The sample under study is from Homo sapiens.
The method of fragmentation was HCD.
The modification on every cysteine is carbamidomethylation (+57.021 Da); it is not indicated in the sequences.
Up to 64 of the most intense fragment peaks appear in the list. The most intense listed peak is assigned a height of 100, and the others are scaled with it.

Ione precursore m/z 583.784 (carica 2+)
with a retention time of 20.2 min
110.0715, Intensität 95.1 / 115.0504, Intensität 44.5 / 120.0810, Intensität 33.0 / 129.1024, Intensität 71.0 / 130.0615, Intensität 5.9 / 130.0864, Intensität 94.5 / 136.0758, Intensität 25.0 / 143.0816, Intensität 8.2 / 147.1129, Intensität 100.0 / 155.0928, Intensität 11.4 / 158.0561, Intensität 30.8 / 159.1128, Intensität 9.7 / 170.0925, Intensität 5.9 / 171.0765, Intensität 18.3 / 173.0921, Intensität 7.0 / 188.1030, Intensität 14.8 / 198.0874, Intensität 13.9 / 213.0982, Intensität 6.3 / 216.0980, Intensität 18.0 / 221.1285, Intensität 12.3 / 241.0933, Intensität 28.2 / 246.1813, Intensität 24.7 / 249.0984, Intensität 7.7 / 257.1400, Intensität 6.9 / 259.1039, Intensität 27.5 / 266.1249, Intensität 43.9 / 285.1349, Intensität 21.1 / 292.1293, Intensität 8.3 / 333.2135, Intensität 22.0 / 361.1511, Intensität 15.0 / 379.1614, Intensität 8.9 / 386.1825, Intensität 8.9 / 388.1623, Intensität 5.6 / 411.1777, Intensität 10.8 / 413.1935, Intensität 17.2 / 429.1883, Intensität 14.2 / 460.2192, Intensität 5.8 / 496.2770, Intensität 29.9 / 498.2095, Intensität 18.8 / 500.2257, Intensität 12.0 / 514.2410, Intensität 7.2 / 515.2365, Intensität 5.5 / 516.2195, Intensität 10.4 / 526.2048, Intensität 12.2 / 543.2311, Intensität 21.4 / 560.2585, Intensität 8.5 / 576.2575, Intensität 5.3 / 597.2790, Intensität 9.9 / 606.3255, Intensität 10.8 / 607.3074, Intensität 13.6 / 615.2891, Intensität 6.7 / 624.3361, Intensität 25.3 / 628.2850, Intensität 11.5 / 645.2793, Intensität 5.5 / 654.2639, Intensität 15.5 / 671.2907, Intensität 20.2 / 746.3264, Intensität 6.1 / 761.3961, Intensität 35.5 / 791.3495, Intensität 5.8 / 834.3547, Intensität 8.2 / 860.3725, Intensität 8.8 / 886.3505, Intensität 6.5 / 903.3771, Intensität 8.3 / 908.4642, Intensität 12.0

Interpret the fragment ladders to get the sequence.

Precursor neutral mass is 1165.553 Da (m/z 583.784, charge state 2+).

The y-ion series, read from the C-terminus, with a start of 19.018 (water plus a proton):
y1 147.1129: +128.0951 = K
y2 246.1813: +99.0684 = V
y3 333.2135: +87.0322 = S
y4 496.2770: +163.0635 = Y
y5 624.3361: +128.0591 = Q
y6 761.3961: +137.0600 = H
y7 908.4642: +147.0681 = F
Whole peptide (MH+) minus the last y ion: 258.10 = a mass that would fit E + E

Reading from the N-terminal end, the b series starts at a proton (1.007):
b1 158.0561: +157.0488 = N with the terminal +43.01
b2 259.1039: +101.0478 = T
b4 543.2311: +284.1272 = a gap that could be F + H
b5 671.2907: +128.0596 = Q
b6 834.3547: +163.0640 = Y
From the end of the b ladder to the whole peptide (MH+, less water): 314.20 = a gap, not read here

The peptide in the match is (carb)-NTFHQYSVK, at 1165.552 Da by calculation.

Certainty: 0.99
Fragment ions: 110.0715 -> imm H, 120.0810 -> imm F, 129.1024 -> y1-H2O, 130.0615 -> a1, 130.0864 -> y1-NH3, 136.0758 -> imm Y, 147.1129 -> y1, 158.0561 -> b1, 241.0933 -> b2-H2O, 246.1813 -> y2, 257.1400 -> internal FH-CO, 259.1039 -> b2, 266.1249 -> internal HQ, 285.1349 -> internal FH, 292.1293 -> internal QY, 333.2135 -> y3, 361.1511 -> internal QYS-H2O, 379.1614 -> internal QYS, 386.1825 -> internal TFH, 388.1623 -> b3-H2O, 413.1935 -> internal FHQ, 429.1883 -> internal HQY, 496.2770 -> y4, 514.2410 -> internal TFHQ, 515.2365 -> a4, 516.2195 -> internal HQYS, 526.2048 -> b4-NH3, 543.2311 -> b4, 576.2575 -> internal FHQY, 606.3255 -> y5-H2O, 607.3074 -> y5-NH3, 624.3361 -> y5, 654.2639 -> b5-NH3, 671.2907 -> b5, 761.3961 -> y6, 834.3547 -> b6, 903.3771 -> b7-H2O, 908.4642 -> y7